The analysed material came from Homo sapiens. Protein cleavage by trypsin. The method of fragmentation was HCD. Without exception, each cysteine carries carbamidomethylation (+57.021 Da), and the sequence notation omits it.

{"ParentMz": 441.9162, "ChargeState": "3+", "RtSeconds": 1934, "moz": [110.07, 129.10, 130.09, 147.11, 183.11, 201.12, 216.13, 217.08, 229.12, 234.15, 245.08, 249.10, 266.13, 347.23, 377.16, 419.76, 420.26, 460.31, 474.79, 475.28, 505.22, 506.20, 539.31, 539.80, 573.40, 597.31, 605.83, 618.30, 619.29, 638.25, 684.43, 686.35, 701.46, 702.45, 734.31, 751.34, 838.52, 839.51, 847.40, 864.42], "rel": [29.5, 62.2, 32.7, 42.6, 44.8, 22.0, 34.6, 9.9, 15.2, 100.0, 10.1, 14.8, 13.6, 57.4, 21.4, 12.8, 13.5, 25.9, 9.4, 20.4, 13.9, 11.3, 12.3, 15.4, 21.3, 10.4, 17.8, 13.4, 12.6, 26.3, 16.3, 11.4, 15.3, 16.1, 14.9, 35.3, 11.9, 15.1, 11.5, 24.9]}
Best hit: LN[+0.9840]EQHQLILSK - 98%
Protein: Stromal membrane-associated protein 1 (SMAP1, Q8IYB5)
Location: 13-23
Protein's organism: Homo sapiens
Precursor neutral mass: 1322.727 Da
Residues the ladder does not order: E3-Q4
Peak assignments: 147.11 is y1+, 234.15 is y2+, 347.23 is y3+, 460.31 is y4+, 573.40 is y5+, 701.46 is y6+, 838.52 is y7+, 419.76 is y7++, 605.83 is y10++, 229.12 is b2+, 751.34 is b6+, 864.42 is b7+, 129.10 is y1-H2O+, 130.09 is y1-NH3+, 216.13 is y2-H2O+, 684.43 is y6-NH3+, 474.79 is y8-H2O++, 475.28 is y8-NH3++, 539.31 is y9-H2O++, 539.80 is y9-NH3++, 597.31 is y10-NH3++, 734.31 is b6-NH3+, 847.40 is b7-NH3+, 201.12 is a2+, 217.08 is int(N[+0.9840]E-CO), 245.08 is int(N[+0.9840]E), 266.13 is int(QH), 110.07 is Imm-H